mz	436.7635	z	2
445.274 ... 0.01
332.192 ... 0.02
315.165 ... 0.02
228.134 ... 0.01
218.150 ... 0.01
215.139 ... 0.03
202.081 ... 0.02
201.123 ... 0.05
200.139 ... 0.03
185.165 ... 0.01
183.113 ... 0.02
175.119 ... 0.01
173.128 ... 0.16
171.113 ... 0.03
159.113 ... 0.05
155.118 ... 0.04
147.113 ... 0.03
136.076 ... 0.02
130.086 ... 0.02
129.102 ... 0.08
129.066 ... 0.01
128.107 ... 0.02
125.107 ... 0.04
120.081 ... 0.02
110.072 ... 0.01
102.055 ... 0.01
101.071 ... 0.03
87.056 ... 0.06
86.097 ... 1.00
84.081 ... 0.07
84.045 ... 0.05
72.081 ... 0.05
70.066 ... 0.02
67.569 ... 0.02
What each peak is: 147.113 (y1), 218.150 (y2), 332.192 (y3), 445.274 (y4), 201.123 (b2), 315.165 (b3), 129.102 (y1-H2O), 130.086 (y1-NH3), 200.139 (y2-H2O), 183.113 (b2-H2O), 173.128 (a2), 202.081 (internal SN), 228.134 (internal NL), 84.081 (immonium K-NH3), 86.097 (immonium L/I), 87.056 (immonium N)
Rank 1: LSNLINAK (99%)
Modified residues: none | Chemical formula: C38H69N11O12 | Monoisotopic mass: 871.5127 Da | Cleavages seen: 6 of 7 | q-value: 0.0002 | From protein: Uncharacterized protein (BG04_3993, A0A0B6ALD3) | Protein's organism: Priestia megaterium | Residues whose order the peaks leave open: L1-S2

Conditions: The sample was sourced from Priestia megaterium NBRC 15308 = ATCC 14581. The peptides result from digestion with trypsin. The experiment used Q Exactive as its mass spectrometer.